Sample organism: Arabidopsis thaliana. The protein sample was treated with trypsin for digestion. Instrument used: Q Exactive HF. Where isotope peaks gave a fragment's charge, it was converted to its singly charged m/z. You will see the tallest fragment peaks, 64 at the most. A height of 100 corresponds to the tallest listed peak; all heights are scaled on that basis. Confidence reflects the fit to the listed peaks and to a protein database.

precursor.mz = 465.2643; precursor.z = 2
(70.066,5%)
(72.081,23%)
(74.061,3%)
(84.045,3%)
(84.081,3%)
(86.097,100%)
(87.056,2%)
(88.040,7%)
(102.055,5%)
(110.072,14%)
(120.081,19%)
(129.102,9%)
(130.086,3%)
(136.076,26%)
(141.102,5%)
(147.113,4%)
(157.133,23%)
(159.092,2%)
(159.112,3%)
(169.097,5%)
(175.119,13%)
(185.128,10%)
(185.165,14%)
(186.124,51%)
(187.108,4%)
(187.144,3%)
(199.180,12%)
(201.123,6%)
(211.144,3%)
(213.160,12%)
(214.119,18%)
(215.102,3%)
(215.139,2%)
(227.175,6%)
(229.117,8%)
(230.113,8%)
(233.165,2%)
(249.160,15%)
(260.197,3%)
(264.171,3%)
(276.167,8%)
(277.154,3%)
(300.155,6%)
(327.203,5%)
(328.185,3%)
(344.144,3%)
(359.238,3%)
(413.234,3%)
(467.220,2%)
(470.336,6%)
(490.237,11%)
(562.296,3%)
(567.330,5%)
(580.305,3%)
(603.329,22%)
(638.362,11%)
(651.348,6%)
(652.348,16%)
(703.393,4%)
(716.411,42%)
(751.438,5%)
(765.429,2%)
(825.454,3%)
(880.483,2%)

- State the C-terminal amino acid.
  That is arginine (R).

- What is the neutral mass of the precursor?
  The calculation (m/z − 1.00728) × 2 returns 928.514 Da.

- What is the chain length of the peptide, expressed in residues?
  7 residues in total.

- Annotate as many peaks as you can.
  86.097  immonium L/I
186.124  a_2+
716.411  y_5+
72.081  immonium V
603.329  y_4+
214.119  b_2+
185.165  int(VL-CO)
175.119  y_1+
213.160  int(VL)
199.180  int(LL-CO)
490.237  y_3+
227.175  int(LL)
327.203  b_3+
102.055  immonium E
84.045  immonium E-H2O
159.092  immonium W
87.056  a_1+

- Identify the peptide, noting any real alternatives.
  NVLLWER (95%)